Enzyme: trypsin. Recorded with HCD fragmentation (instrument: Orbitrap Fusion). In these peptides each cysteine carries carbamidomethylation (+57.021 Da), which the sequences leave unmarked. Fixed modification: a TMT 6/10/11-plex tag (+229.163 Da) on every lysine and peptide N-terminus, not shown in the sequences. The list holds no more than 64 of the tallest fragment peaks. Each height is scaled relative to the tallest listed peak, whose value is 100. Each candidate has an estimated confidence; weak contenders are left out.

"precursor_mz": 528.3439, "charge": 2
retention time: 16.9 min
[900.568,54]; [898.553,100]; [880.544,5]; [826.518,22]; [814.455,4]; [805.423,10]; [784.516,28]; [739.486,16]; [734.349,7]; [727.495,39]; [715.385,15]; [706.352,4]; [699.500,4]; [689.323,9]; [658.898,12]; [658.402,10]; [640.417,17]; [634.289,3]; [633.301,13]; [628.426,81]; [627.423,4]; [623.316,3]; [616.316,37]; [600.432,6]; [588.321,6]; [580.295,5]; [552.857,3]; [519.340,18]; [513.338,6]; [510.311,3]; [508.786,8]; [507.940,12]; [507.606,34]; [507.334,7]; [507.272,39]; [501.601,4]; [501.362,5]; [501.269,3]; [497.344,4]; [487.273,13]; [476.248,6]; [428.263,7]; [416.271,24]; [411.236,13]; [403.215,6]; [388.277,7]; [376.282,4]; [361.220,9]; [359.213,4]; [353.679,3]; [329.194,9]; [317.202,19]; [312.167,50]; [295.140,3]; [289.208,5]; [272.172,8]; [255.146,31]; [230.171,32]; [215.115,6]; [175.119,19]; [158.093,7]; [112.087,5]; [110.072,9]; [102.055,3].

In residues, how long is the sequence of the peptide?
8 residues long.

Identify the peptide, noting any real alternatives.
SVIVVGPR
Estimated confidence: almost certain, 99%

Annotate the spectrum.
immonium R-NH3: 112.087
y1-NH3: 158.093
y1: 175.119
tag ion: 230.171
y2-NH3: 255.146
y2: 272.172
a1: 289.208
y3-NH3: 312.167
b1: 317.202
y3: 329.194
a2: 388.277
y4-NH3: 411.236
b2: 416.271
y4: 428.263
a3: 501.362
precursor-H2O^2: 519.340
a4: 600.432
b4: 628.426
y6: 640.417
a5: 699.500
b5: 727.495
y7: 739.486
b6: 784.516

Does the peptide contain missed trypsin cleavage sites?
No missed cleavages.